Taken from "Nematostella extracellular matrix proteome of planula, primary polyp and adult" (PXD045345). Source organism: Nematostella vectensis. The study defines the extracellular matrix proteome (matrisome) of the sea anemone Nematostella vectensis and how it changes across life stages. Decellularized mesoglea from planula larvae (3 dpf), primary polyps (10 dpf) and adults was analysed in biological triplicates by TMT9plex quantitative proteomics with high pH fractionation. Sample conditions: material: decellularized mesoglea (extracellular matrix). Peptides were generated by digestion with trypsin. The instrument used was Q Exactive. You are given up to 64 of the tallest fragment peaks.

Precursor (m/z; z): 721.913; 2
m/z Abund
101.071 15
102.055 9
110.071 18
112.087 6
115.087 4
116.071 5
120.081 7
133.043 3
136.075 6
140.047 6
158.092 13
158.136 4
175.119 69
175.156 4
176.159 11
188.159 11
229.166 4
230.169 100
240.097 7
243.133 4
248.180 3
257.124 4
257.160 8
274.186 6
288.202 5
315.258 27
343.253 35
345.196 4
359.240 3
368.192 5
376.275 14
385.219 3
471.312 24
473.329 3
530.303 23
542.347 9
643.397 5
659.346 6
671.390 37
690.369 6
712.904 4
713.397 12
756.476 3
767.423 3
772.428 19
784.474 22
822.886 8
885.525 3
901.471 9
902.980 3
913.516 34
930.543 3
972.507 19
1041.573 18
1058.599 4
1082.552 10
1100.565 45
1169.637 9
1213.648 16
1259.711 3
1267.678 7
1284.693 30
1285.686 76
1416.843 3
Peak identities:
175.119	y(1)
274.186	y(2)
530.303	y(4)
659.346	y(5)
772.428	y(6)
901.471	y(7)
972.507	y(8)
1100.565	y(9)
343.253	b(1)
471.312	b(2)
542.347	b(3)
671.390	b(4)
784.474	b(5)
913.516	b(6)
1041.573	b(7)
1169.637	b(8)
158.092	y(1)-NH3
257.160	y(2)-NH3
385.219	y(3)-NH3
1082.552	y(9)-H2O
315.258	a(1)
643.397	a(4)
756.476	a(5)
885.525	a(6)
712.904	precursor-H2O(2+)
713.397	precursor-NH3(2+)
243.133	internal-EL
257.124	internal-QQ
101.071	imm. Q
102.055	imm. E
112.087	imm. R-NH3
230.169	cleaved tag
Candidate: [+229.1629]-IQAELEQQVR (very high, 99%)
Modified residues: a TMT 6/10/11-plex tag on the N-terminus
Explained intensity: 68%
Backbone bonds with an ion: 9 of 9
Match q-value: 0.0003
Observed mass: 1441.811 Da
Order not fixed by the main ion series: none